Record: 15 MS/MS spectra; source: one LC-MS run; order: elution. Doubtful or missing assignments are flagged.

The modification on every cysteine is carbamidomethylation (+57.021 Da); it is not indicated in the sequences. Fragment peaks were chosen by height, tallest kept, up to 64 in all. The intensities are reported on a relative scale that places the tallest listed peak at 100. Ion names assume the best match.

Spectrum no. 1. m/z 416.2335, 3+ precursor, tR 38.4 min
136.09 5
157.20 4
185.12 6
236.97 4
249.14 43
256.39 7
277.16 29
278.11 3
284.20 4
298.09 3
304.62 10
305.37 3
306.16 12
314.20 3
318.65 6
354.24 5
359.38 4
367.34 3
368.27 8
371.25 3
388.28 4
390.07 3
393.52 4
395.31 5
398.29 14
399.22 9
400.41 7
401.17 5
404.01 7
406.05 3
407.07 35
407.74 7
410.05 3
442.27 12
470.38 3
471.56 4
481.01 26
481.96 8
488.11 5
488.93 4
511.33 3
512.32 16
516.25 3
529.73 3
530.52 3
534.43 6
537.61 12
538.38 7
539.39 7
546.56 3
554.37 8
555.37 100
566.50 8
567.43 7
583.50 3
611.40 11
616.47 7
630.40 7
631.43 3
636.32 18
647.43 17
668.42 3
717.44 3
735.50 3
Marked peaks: 636.32 b6, 512.32 y4, 306.16 y5++, 611.40 y5, 399.22 y3, 368.27 b7++, 284.20 y2, 735.50 b7, 717.44 b7-H2O
Proposed peptide: VK(+8)EDGVVIDEK(+8) (confidence 99%)
Modified residues: a heavy SILAC label on K2 and a heavy SILAC label on K11; Intensity explained: 14%; Bond coverage: 4 of 10; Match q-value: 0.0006; Protein's organism: Staphylococcus aureus

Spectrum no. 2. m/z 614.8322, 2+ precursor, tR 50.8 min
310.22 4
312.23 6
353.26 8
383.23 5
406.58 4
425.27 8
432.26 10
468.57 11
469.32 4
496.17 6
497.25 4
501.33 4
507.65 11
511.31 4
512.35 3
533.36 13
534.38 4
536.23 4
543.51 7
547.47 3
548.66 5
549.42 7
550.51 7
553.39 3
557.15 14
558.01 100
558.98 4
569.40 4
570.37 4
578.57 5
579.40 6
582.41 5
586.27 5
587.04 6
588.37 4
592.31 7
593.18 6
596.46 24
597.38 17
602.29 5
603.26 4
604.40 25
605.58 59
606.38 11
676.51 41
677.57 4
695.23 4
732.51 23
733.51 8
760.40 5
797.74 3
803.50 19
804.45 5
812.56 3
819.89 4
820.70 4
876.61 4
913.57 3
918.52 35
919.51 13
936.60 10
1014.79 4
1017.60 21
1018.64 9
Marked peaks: 558.01 y11++, 605.58 precursor-H2O++, 918.52 y9, 604.40 y6, 732.51 y7, 1017.60 y10, 803.50 y8, 533.36 y5, 919.51 y9 M+1, 936.60 b10-H2O, 432.26 y4, 1018.64 y10 M+1, 733.51 y7 M+1, 425.27 b4, 804.45 y8 M+1, 534.38 y5 M+1, 310.22 b3
Proposed peptide: LPVDAQATSAVR as its M+1 isotope (confidence 90%)
Modified residues: none; Intensity explained: 54%; Bond coverage: 8 of 11; Protein's organism: Staphylococcus aureus

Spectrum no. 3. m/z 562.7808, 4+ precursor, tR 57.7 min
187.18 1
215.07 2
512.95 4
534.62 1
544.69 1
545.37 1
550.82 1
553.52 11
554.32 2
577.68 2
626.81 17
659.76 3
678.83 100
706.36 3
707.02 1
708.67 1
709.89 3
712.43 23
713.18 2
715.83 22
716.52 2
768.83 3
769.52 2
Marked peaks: 678.83 y19+++, 712.43 b7, 626.81 y17+++, 512.95 y14+++, 659.76 y18+++, 768.83 y14++, 577.68 y16+++, 215.07 b2
Proposed peptide: LTGVFGHPVSDR(+10)ENSMTAGPR(+10) (confidence 45%); or none of these (confidence 55%)

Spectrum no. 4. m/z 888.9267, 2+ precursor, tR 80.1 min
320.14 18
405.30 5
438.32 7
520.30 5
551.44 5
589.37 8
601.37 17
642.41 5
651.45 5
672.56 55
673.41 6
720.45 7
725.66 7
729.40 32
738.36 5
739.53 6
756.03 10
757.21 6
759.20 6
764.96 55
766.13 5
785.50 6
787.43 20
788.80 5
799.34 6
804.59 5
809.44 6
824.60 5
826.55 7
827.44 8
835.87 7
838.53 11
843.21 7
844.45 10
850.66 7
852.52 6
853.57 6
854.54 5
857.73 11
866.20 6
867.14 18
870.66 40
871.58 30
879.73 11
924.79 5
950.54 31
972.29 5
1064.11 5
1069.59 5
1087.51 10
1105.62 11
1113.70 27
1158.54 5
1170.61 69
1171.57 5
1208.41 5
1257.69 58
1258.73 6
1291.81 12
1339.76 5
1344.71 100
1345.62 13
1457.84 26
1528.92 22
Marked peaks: 1344.71 y11, 1170.61 y9, 1257.69 y10, 672.56 y5, 764.96 y13++, 729.40 y12++, 950.54 y7, 1113.70 y8, 1457.84 y12, 1528.92 y13, 787.43 y6, 320.14 b3, 601.37 y4, 1345.62 y11 M+1, 838.53 y14++, 879.73 precursor-H2O++, 1105.62 b10, 1087.51 b10-H2O, 756.03 y13-H2O++, 827.44 b8, 589.37 b6-H2O, 438.32 y3, 1258.73 y10 M+1, 673.41 y5 M+1, 809.44 b8-H2O, 1158.54 b11-H2O, 405.30 a4, 520.30 b5, 1171.57 y9 M+1, 1339.76 b12
Proposed peptide: TFALSSGYYDAYYKK (confidence 99%)
Modified residues: none; Intensity explained: 70%; Bond coverage: 12 of 14; Protein's organism: Staphylococcus aureus; Specificity: one end was not made by the enzyme

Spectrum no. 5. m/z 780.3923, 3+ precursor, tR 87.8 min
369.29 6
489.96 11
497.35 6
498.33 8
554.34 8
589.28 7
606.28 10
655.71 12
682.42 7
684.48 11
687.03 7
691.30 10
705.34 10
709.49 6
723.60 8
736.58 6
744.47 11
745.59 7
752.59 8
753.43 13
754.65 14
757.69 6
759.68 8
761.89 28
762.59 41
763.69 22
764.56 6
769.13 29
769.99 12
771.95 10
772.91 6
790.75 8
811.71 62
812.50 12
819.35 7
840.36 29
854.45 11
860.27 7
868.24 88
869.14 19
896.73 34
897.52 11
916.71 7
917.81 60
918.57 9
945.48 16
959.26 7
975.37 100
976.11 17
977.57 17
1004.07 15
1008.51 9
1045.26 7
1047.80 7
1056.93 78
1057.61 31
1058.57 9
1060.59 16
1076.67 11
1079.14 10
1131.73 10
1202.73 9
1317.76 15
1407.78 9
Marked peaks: 868.24 b16++ or y17++, 811.71 y16++, 896.73 b17++, 1317.76 y13, 684.48 y7-H2O, 916.71 y9, 819.35 b15++
Proposed peptide: DEFDPNAPK(+8)GSQEDVPGK(+8)TGVK(+8) (confidence 30%); or none of these (confidence 70%)

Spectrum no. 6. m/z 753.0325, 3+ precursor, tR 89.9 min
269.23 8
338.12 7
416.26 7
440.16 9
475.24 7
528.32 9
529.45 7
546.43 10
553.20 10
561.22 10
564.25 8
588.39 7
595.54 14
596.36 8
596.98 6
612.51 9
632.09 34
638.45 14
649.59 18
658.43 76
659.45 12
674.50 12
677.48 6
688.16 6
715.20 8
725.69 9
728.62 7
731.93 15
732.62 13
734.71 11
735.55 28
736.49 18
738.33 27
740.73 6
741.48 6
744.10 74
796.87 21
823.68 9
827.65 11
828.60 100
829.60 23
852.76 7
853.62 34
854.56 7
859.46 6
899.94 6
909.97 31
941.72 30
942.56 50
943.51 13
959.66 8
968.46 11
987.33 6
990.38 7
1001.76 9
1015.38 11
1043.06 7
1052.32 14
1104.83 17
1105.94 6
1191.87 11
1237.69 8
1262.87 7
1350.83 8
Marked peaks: 658.43 y11++, 942.56 b8, 1052.32 b18++, 943.51 b8 M+1, 1015.38 y17++, 968.46 y8, 1001.76 b17++, 612.51 y5, 823.68 b14++, 338.12 a3, 1043.06 b18-H2O++
Proposed peptide: DIHYQEGVPSYEQVDQLTK(+8) (confidence 98%)
Modified residues: a heavy SILAC label on K19; Intensity explained: 21%; Bond coverage: 6 of 18; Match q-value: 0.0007; Protein's organism: Staphylococcus aureus

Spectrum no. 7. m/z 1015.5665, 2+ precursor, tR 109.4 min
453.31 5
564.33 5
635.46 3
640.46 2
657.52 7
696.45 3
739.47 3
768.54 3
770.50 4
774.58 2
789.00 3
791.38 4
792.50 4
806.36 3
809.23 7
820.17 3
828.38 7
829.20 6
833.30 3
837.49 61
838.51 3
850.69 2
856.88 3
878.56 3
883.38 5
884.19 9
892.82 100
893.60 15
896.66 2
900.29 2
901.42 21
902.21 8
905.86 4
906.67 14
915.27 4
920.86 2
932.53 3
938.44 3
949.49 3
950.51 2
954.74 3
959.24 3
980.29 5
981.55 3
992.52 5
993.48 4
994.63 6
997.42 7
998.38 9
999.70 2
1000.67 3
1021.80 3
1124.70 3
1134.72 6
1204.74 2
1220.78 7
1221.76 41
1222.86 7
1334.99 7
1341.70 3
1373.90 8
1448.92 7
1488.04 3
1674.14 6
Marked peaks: 892.82 y15-H2O++, 837.49 y14++, 1221.76 y10, 901.42 y15++, 906.67 y7, 1373.90 b12, 1334.99 y11, 1222.86 y10 M+1, 1448.92 y12, 657.52 y5, 1134.72 y9, 1674.14 y14, 564.33 b5-H2O, 992.52 b9-NH3, 792.50 b7-NH3, 791.38 b7-H2O, 770.50 y6, 959.24 y16++, 1021.80 y8, 696.45 b6, 1124.70 b10, 1488.04 b13, 878.56 b8-H2O, 789.00 y13++, 1204.74 y10-NH3, 896.66 b8, 640.46 y5-NH3
Proposed peptide: LDQPQNISIDK(+8)INQFLK(+8) (confidence 99%)
Modified residues: a heavy SILAC label on K11 and a heavy SILAC label on K17; Intensity explained: 66%; Bond coverage: 13 of 16; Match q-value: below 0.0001

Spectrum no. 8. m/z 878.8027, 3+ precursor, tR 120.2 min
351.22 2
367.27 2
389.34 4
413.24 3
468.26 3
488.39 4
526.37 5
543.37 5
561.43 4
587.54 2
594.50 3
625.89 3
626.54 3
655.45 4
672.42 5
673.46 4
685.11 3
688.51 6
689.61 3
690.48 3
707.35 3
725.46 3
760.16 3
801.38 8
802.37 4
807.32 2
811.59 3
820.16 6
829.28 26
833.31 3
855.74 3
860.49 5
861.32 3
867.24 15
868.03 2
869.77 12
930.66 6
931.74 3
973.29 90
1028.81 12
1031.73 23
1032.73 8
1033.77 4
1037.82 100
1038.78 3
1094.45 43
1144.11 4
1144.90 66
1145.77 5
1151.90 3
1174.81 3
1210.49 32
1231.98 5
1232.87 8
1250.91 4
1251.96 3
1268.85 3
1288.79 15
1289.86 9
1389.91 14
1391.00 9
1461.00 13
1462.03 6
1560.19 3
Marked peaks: 1037.82 y18++, 973.29 y17++, 1144.90 y20++, 1094.45 y19++, 1210.49 y21++, 1389.91 y12, 1028.81 y18-H2O++, 1391.00 y12 M+1, 930.66 y8-H2O, 561.43 b5, 811.59 y7, 690.48 b6, 760.16 y13++, 931.74 y8-H2O M+1
Proposed peptide: TNMTIEPETVEILSQHPYIVALK(+8) (confidence 90%)
Modified residues: a heavy SILAC label on K23; Intensity explained: 58%; Bond coverage: 8 of 22; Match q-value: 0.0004; Protein's organism: Staphylococcus aureus

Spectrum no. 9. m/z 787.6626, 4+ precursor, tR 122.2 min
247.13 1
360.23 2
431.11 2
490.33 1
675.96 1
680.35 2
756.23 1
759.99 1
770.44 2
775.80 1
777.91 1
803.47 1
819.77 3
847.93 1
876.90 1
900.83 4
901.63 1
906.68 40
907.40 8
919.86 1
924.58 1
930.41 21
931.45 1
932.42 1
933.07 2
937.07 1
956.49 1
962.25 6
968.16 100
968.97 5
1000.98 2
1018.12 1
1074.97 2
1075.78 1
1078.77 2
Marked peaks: 968.16 y26+++, 906.68 y24+++, 930.41 y25+++, 819.77 y14++
Proposed peptide: FVLAPLTHISSNDDGTISDVELPYIEK(+8)R(+10) (confidence 90%)
Modified residues: a heavy SILAC label on K27 and a heavy SILAC label on R28; Intensity explained: 74%; Bond coverage: 4 of 27; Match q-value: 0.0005; Protein's organism: Staphylococcus aureus

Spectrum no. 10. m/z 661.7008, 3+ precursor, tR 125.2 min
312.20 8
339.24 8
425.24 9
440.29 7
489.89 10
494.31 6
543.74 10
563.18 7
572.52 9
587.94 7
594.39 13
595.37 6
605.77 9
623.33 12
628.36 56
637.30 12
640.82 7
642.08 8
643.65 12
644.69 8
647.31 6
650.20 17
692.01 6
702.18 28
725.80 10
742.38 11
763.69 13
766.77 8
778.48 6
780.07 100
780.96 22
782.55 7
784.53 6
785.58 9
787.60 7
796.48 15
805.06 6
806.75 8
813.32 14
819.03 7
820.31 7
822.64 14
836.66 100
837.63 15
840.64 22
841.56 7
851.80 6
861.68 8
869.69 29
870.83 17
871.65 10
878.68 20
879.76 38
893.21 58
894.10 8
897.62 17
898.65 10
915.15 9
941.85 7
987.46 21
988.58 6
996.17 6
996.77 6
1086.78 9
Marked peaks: 879.76 b16++, 869.69 y16-H2O++, 702.18 b13++, 840.64 b8, 987.46 b9, 878.68 y16++, 897.62 y8, 796.48 y7, 594.39 b11++ or b6-H2O, 543.74 b10++, 898.65 y8 M+1, 915.15 b17++, 1086.78 b10, 572.52 y10++, 339.24 y3, 841.56 b8 M+1, 440.29 b4, 778.48 y7-H2O, 996.77 y9, 494.31 b9++, 988.58 b9 M+1
Proposed peptide: VQLVGDDLFVTNTEILAK(+8) (confidence 90%)
Modified residues: a heavy SILAC label on K18; Intensity explained: 30%; Bond coverage: 10 of 17; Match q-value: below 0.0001; Protein's organism: Staphylococcus aureus

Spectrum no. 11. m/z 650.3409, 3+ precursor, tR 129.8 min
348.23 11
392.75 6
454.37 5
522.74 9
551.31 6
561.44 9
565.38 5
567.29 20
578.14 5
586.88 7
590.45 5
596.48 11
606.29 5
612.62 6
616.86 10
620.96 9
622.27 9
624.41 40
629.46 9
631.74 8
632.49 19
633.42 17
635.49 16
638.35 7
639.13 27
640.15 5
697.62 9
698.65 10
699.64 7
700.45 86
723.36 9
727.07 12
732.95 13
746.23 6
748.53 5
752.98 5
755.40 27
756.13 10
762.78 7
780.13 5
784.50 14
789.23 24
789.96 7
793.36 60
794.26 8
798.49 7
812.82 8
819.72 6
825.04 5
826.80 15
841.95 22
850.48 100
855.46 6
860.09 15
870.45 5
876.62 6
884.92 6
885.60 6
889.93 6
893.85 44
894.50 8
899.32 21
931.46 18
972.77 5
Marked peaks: 624.41 y6, 567.29 y5, 732.95 y14++, 723.36 y7, 697.62 y13++, 825.04 y16++, 454.37 y4, 748.53 b15++
Proposed peptide: GNEALAQEVADQVGIELGK(+8) (confidence 90%)
Modified residues: a heavy SILAC label on K19; Intensity explained: 12%; Bond coverage: 7 of 18; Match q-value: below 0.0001; Protein's organism: Staphylococcus aureus

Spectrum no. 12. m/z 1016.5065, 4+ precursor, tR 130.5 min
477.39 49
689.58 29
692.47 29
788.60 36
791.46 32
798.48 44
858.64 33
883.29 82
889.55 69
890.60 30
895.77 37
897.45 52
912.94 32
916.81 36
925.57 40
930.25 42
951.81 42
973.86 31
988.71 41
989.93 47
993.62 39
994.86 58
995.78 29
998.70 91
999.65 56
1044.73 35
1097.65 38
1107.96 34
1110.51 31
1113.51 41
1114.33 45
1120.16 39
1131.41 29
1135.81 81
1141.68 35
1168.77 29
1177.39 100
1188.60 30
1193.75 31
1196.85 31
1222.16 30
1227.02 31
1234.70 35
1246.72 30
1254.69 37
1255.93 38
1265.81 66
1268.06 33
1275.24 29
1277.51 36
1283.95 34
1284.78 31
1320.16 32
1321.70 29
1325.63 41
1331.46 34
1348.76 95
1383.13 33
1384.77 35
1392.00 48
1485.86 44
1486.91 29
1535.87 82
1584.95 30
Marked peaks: 1177.39 y22++, 1348.76 y26++, 889.55 y8, 1392.00 y27++, 989.93 y29+++, 1120.16 y21++, 1107.96 b22++, 1320.16 y25++, 912.94 b18++, 1227.02 y23++, 890.60 y8 M+1, 1168.77 y22-H2O++
Proposed peptide: NVKDNAIVLEAISGADVN(deam)DSTSAPVDDVDFTSEIGKDIK (confidence 40%); or NVKDNAIVLEAISGADVNDSTSAPVDDVDFTSEIGKDIK as its M+1 isotope (confidence 25%); or N(deam)VKDNAIVLEAISGADVNDSTSAPVDDVDFTSEIGKDIK (confidence 10%); or NVKDN(deam)AIVLEAISGADVNDSTSAPVDDVDFTSEIGKDIK (confidence 5%); or none of these (confidence 20%)
Protein's organism: Staphylococcus aureus

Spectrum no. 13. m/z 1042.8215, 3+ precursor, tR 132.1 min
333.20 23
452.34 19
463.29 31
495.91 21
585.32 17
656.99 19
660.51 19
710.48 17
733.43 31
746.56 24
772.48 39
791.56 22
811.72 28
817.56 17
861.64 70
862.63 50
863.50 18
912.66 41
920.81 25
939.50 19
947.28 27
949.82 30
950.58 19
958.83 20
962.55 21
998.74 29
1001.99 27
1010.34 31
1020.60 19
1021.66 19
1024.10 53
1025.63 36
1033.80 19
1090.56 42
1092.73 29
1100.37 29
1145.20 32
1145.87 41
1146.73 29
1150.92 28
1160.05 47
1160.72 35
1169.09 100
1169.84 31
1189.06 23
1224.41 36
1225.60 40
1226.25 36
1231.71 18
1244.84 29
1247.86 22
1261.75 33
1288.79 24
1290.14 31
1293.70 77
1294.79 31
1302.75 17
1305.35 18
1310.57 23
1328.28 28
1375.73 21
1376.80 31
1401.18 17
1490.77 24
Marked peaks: 1169.09 y22++, 1090.56 y11, 1225.60 y23++, 772.48 b7-H2O, 1290.14 y24++, 746.56 y7, 1302.75 y13, 1401.18 b26++
Proposed peptide: TVTFVELPGDEEESYQIVGSAESDAFNGK(+8) (confidence 90%)
Modified residues: a heavy SILAC label on K29; Intensity explained: 16%; Bond coverage: 7 of 28; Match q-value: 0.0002; Protein's organism: Staphylococcus aureus

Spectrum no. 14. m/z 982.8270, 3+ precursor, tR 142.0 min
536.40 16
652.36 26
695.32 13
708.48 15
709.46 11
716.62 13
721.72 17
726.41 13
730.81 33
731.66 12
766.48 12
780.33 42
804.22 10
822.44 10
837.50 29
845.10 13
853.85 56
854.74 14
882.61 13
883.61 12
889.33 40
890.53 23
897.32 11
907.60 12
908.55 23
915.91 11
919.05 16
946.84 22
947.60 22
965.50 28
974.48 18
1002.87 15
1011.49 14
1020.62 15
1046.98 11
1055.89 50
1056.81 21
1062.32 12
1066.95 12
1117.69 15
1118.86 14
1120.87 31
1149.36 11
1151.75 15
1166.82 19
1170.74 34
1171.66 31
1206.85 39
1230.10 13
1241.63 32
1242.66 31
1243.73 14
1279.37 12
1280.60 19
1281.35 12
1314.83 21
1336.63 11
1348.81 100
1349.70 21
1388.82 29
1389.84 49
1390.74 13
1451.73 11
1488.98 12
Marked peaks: 853.85 b14++ or b22+++, 1055.89 b18++, 780.33 b13++, 889.33 b15++, 1170.74 y10, 730.81 b12++, 1241.63 y11, 1242.66 y11 M+1, 1171.66 y10 M+1, 837.50 y7, 1388.82 y12, 908.55 y8, 946.84 b16++, 1314.83 b11-NH3, 721.72 b12-H2O++, 536.40 y4, 1117.69 b9, 1002.87 b8, 708.48 y6, 1118.86 b9 M+1, 695.32 y12++, 915.91 y16++
Proposed peptide: VK(+8)R(+10)EDAVWDLTQVFADFAEGDFHPK(+8) (confidence 99%)
Modified residues: a heavy SILAC label on K2, a heavy SILAC label on R3 and a heavy SILAC label on K25; Intensity explained: 43%; Bond coverage: 11 of 24; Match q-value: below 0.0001; Protein's organism: Staphylococcus aureus

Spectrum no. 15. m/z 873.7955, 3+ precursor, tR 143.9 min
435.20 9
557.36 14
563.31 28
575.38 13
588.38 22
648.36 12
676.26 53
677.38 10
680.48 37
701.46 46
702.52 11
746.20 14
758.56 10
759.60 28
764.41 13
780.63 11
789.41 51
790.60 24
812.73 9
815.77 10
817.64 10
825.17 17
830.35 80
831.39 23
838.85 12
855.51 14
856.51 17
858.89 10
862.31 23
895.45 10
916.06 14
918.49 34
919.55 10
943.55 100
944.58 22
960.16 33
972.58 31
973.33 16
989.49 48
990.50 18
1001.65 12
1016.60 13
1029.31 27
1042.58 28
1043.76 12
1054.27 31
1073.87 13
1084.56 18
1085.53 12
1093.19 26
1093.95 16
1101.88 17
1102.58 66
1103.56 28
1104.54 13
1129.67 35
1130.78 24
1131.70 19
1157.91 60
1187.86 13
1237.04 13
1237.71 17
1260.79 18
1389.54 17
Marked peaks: 943.55 y8, 830.35 y7, 1102.58 b10, 1157.91 y20++, 676.26 b6, 789.41 b7 or b14++, 989.49 b9, 701.46 y6, 680.48 b12++, 1129.67 y10, 918.49 b8, 960.16 b17++, 972.58 y17++, 759.60 y13++, 1042.58 y9, 563.31 b5, 1103.56 b10 M+1, 1029.31 y18++, 1093.19 y19++, 1130.78 y10 M+1, 831.39 y7 M+1, 944.58 y8 M+1, 588.38 y5, 1260.79 y11, 1084.56 b10-H2O, 990.50 b9 M+1, 916.06 y16++, 746.20 b13++, 1073.87 b19++, 1016.60 b18++, 1187.86 b21++, 1043.76 y9 M+1, 648.36 a6, 838.85 b15++, 780.63 b14-H2O++, 702.52 y6 M+1, 895.45 b16++, 677.38 b6 M+1, 919.55 b8 M+1, 435.20 b4
Proposed peptide: AN(-nh3)HEQIIEAIKEMSVLELNDLVK (confidence 70%); or none of these (confidence 30%)

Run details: The sample material stems from Staphylococcus aureus subsp. aureus str. Newman. The digestion used trypsin. Fragmentation used: CID. Low-resolution MS/MS; allow 0.5 m/z on fragment masses.